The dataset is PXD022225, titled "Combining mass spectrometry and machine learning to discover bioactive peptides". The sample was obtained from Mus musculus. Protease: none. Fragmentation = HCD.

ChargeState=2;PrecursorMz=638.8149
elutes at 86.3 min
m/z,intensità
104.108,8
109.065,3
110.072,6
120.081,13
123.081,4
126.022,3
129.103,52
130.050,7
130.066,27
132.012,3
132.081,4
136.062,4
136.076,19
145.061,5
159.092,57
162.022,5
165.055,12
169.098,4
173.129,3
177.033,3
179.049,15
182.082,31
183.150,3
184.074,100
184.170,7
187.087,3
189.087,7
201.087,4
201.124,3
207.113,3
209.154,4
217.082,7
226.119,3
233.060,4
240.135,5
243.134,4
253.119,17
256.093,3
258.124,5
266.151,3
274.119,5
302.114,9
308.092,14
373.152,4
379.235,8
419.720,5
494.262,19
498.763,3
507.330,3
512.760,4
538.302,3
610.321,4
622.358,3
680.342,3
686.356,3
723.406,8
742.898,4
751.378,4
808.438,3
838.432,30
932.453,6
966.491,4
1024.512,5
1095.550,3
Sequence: SEKPPAIDWAY (confident, 99%)
PTMs: none
Calculated monoisotopic mass: 1275.6136 Da
Cleavages seen: 7 of 10
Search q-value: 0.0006
Precursor neutral mass: 1275.615 Da
Identified fragments: 182.082 is y1, 253.119 is y2, 932.453 is y8, 217.082 is b2, 610.321 is b6, 723.406 is b7, 838.432 is b8, 419.720 is b8^2, 1024.512 is b9, 512.760 is b9^2, 1095.550 is b10, 189.087 is a2, 266.151 is internal-PPA, 373.152 is internal-DWA, 379.235 is internal-PPAI, 494.262 is internal-PPAID, 680.342 is internal-PPAIDW, 136.076 is immonium Y, 159.092 is immonium W